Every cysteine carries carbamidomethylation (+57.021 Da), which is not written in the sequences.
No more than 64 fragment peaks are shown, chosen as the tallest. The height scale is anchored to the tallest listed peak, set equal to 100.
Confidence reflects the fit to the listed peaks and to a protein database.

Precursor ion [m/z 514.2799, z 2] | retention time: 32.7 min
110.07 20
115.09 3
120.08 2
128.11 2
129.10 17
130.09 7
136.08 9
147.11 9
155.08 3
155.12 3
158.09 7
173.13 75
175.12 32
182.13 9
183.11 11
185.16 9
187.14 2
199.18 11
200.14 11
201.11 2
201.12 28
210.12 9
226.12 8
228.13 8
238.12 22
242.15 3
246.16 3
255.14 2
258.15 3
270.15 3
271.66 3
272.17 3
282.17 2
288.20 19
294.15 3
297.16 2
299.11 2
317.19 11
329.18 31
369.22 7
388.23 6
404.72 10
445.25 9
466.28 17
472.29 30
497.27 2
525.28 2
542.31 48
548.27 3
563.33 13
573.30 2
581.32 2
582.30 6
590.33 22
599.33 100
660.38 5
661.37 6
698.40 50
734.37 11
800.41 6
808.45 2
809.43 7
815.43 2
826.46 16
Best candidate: SIQVGPGAAAR with an M+1 precursor (85%)
Formula: C43H75N15O14 | Share of listed intensity explained: 60% | Bond coverage: 9 of 10 | Organism: Homo sapiens | Precursor neutral mass: 1026.545 Da (M+1 peak)
Assigned peaks: 599.33 is y(7); 173.13 is a(2); 698.40 is y(8); 542.31 is y(6); 175.12 is y(1); 329.18 is b(3); 201.12 is b(2); 826.46 is y(9); 183.11 is b(2)-H2O; 317.19 is y(3); 200.14 is QV-CO internal; 445.25 is y(5); 228.13 is QV internal; 226.12 is PGA internal; 809.43 is y(9)-NH3; 158.09 is y(1)-NH3; 388.23 is y(4); 582.30 is y(7)-NH3; 246.16 is y(2); 155.08 is GP internal; 271.66 is y(6)^2; 242.15 is IQ internal; 525.28 is y(6)-NH3; 297.16 is PGAA internal

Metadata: The sample material stems from Homo sapiens. Enzyme used for proteolysis: trypsin. Method used for fragmentation: HCD.